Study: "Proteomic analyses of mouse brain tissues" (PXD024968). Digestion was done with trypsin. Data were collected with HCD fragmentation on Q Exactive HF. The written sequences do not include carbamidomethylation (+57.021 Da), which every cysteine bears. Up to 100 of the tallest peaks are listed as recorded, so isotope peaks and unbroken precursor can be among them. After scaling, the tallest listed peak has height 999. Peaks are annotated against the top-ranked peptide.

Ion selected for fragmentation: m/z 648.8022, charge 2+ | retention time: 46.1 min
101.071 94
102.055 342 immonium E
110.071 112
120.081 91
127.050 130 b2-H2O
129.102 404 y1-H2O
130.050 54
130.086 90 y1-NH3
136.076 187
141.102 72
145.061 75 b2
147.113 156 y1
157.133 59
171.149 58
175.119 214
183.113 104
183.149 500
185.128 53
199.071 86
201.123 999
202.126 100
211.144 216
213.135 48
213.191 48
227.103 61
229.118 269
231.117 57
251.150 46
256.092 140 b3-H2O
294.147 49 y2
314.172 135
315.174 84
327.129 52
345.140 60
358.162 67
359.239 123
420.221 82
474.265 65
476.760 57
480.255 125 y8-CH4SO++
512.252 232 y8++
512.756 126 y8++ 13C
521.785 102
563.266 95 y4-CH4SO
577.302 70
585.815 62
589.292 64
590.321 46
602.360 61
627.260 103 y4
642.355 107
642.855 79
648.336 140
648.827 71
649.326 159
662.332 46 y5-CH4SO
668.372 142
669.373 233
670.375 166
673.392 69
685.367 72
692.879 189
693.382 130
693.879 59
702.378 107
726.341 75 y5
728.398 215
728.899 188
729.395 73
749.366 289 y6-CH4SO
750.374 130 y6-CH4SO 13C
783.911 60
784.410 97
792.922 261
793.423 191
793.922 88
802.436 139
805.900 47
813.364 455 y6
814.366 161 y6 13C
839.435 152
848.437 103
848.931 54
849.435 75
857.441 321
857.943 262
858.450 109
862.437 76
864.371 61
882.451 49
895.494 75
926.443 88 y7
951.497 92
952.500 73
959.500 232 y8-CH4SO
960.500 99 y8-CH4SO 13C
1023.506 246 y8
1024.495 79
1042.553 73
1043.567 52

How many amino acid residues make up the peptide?
Number of residues: 11.

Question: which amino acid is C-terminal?
Lysine (K).

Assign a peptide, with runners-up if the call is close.
GSEPISVM(+15.99)WM(+15.99)K
Match confidence: very high, 99%

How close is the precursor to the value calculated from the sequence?
Calculated m/z: 648.8018; error: +0.7 ppm.

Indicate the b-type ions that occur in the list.
b2.

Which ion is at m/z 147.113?
The peak at m/z 147.113 belongs to y1, i.e. the last residue (K), charge 1+.

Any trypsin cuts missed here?
The peptide contains none.